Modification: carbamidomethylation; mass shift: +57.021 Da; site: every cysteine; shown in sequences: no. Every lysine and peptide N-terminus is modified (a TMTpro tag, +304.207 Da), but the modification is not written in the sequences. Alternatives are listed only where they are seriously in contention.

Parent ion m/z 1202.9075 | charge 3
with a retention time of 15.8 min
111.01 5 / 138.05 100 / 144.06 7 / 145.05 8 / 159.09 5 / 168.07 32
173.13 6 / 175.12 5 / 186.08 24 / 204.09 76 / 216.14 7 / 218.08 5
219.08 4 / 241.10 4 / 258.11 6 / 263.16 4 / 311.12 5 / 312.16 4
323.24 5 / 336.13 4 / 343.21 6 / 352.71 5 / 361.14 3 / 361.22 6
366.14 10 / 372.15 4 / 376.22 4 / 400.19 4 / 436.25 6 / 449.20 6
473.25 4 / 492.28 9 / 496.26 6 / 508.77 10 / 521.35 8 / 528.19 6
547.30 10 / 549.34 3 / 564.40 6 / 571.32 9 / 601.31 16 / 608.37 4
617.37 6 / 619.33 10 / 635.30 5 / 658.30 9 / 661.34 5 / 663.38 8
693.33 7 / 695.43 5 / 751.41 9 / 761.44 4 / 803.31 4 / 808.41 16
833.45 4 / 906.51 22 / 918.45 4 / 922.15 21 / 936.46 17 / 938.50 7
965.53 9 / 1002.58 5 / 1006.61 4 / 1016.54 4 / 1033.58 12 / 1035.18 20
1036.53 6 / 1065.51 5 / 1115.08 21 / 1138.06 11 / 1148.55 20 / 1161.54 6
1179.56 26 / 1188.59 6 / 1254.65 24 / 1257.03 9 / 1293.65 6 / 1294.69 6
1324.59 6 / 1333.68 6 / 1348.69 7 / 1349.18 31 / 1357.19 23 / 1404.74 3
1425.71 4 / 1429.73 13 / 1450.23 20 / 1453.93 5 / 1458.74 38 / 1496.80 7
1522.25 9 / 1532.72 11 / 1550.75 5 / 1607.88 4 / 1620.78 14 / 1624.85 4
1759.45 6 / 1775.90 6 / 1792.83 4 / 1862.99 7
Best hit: MLN[Glycan:HexNAc2Hex3]TSSLLEQLNEQFNWVSR selected as M+1
Certainty: 0.90
Modified residues: an N-glycan of composition HexNAc2Hex3 on N3; Formula: C147[13C]7H246N32[15N]2O62S; Calculated monoisotopic mass: 3604.7038 Da; Matched intensity: 48%; Bond coverage: 12 of 19; From protein: Clusterin (CLU, P10909); Protein positions: 352-371; Precursor neutral mass: 3605.701 Da (M+1 peak); Residues whose order the peaks leave open: T4-S6, L7-L11, V18-S19
Fragment assignments:
- y1, 175.12
- y3, 361.22
- y4, 547.30
- y5, 661.34
- y6, 808.41
- y7, 936.46
- y8, 1065.51
- y9, 1179.56
- y14, 1775.90
- b1, 436.25
- b2, 549.34
- b3, 663.38
- y3-H2O, 343.21
- y7-H2O, 918.45
- y9-H2O, 1161.54
- y12-NH3, 1532.72
- b5-H2O, 833.45
- b10-NH3, 1404.74
- a2, 521.35
- oxonium HexNAc fragment, 138.05
- oxonium HexNAc fragment, 144.06
- oxonium HexNAc-2H2O, 168.07
- oxonium HexNAc-H2O, 186.08
- oxonium HexNAc, 204.09
- oxonium HexHexNAc, 366.14
- oxonium Hex2HexNAc, 528.19
- Y4 3+, 1148.55
- Y0 2+, 1357.19
- Y1 2+, 1458.74
- int. NEQ, 372.15
- int. NWV, 400.19
- W immonium, 159.09

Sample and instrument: organism=Homo sapiens. Sample details: run type: fraction series; material: spinal cord tissue; extract: high-pH reversed-phase peptide fraction; fraction: 28. Peptides were generated by digestion with trypsin. Fragment spectra were generated by HCD and measured on Orbitrap Astral.